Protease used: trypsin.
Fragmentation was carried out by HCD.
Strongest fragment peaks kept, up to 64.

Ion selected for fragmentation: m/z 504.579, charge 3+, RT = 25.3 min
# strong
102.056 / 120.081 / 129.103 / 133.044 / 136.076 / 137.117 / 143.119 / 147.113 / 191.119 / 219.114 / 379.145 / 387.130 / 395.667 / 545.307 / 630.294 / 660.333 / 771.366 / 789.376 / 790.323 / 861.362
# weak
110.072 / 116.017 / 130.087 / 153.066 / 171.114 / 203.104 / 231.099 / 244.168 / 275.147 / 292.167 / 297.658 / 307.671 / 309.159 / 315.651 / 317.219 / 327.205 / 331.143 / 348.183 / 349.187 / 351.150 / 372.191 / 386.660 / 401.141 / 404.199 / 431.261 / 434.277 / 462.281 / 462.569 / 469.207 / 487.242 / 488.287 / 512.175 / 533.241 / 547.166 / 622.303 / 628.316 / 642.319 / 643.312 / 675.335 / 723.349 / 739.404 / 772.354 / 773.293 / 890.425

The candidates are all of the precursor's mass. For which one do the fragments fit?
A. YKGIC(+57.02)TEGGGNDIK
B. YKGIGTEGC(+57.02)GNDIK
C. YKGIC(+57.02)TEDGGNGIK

The answer is C, YKGIC(+57.02)TEDGGNGIK.

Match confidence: confident
Explained peaks: 147.113 -> y1; 317.219 -> y3; 431.261 -> y4; 488.287 -> y5; 545.307 -> y6; 660.333 -> y7; 789.376 -> y8; 890.425 -> y9; 292.167 -> b2; 349.187 -> b3; 622.303 -> b5; 723.349 -> b6; 129.103 -> y1-H2O; 130.087 -> y1-NH3; 642.319 -> y7-H2O; 643.312 -> y7-NH3; 771.366 -> y8-H2O; 772.354 -> y8-NH3; 331.143 -> GIC(+57.02) internal; 102.056 -> imm(E); 133.044 -> imm(C(cam)); 136.076 -> imm(Y)